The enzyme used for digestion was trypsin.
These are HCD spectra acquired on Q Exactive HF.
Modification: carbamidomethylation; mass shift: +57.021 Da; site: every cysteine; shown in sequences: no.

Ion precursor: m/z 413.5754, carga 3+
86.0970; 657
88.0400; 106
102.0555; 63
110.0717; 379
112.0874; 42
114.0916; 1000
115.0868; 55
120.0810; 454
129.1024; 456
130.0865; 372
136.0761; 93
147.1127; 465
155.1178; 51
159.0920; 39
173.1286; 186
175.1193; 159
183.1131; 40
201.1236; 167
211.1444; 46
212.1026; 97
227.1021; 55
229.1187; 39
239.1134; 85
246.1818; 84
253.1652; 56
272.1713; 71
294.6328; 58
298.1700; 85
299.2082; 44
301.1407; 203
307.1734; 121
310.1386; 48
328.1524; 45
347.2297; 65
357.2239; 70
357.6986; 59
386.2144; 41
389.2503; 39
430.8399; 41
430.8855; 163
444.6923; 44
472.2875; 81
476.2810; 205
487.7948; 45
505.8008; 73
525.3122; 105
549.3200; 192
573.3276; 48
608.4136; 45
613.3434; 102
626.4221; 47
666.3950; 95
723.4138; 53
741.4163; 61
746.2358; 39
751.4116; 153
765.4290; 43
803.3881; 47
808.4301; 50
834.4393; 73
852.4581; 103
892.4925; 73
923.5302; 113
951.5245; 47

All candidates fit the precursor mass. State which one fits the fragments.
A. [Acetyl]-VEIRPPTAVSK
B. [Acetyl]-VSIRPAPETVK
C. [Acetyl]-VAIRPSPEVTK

B
In terms of matched b and y ions, the counts are 2 for A, 10 for B and 7 for C.

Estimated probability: 85%
Assigned peaks:
ion	m/z
imm L/I	86.0970
imm E	102.0555
imm R-NH3	112.0874
a1+	114.0916
y1-H2O+	129.1024
y1-NH3+	130.0865
y1+	147.1127
a2+	201.1236
internal PE	227.1021
b2+	229.1187
y2+	246.1818
internal PET-H2O	310.1386
internal PET	328.1524
y3+	347.2297
internal SIR	357.2239
y9++	505.8008
y10++	549.3200
y5+	573.3276
b6+	666.3950
y7+	741.4163
b8+	892.4925